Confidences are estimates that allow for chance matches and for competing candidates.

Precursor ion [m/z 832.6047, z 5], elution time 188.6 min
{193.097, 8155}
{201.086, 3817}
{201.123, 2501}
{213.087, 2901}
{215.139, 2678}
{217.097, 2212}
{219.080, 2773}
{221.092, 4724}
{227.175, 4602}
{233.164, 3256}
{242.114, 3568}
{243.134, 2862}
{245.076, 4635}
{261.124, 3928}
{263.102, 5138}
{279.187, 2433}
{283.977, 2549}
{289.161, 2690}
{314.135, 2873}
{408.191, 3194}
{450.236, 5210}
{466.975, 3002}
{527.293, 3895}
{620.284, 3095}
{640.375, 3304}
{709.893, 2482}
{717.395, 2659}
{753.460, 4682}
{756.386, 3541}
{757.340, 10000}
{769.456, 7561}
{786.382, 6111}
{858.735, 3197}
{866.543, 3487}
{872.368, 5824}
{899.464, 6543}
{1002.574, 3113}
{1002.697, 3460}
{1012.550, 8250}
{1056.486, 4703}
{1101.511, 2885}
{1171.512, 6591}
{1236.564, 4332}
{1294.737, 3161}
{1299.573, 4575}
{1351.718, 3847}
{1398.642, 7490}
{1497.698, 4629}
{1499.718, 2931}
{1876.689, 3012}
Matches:
1. AM[+15.9949]VKNPELLIFDEATSALDNESEKVVQDAIDHAMENR, probable, 90%
Molecular formula: C176H284N48O64S2 | Backbone bonds with an ion: 13 of 36 | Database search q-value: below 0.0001 | Residues whose order the peaks leave open: A1-M2, V3-E7, I10-K24, A29-I30, A33-E35, N36-R37
Fragment matches: y2+ at 289.161, y5+ at 620.284, y6+ at 757.340, y7+ at 872.368, y9+ at 1056.486, y10+ at 1171.512, y11+ at 1299.573, y12+ at 1398.642, y13+ at 1497.698, b2+ at 219.080, b7+ at 786.382, b8+ at 899.464, b8++ at 450.236, b9+ at 1012.550

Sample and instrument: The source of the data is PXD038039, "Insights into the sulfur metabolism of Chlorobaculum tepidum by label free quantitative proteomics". Species of origin: Chlorobaculum tepidum TLS. Experimental condition: material: whole cell lysate; time: 40 hours post incubation. The peptides result from digestion with trypsin. Fragmentation = HCD.